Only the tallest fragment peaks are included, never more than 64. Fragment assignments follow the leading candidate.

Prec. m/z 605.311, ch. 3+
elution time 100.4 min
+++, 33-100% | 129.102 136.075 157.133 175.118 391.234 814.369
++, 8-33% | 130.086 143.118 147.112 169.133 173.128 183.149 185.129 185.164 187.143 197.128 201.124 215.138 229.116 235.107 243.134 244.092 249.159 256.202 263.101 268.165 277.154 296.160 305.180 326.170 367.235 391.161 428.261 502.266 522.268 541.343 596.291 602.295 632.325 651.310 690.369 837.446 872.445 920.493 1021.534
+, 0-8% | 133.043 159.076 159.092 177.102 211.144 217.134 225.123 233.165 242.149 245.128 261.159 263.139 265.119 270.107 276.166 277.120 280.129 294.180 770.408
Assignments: 147.112 y1 +K | 294.180 y2 +F | 391.234 y3 +P | 837.446 y7 | 242.149 b2 +(+57.02)-AI | 129.102 y1-H2O | 130.086 y1-NH3 | 277.154 y2-NH3 | 502.266 y4-H2O
Peptide call: (+57.02)-AIFDQLMTFGIEPFK (35%)
Observed mass: 1812.911 Da

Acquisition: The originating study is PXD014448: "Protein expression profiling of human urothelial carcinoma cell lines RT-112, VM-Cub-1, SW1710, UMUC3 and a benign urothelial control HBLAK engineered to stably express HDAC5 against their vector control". Derived from Homo sapiens. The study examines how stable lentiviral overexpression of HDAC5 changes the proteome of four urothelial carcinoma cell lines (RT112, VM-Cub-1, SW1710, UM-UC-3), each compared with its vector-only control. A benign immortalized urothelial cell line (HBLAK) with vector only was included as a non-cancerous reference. Experimental condition: strain: UM-UC-3; material: cultured cells; genotype: empty vector control; health: urothelial carcinoma; medium: DMEM GlutaMAX with 10% fetal calf serum. The sample was digested using trypsin. Instrument: Q Exactive; fragmentation: HCD.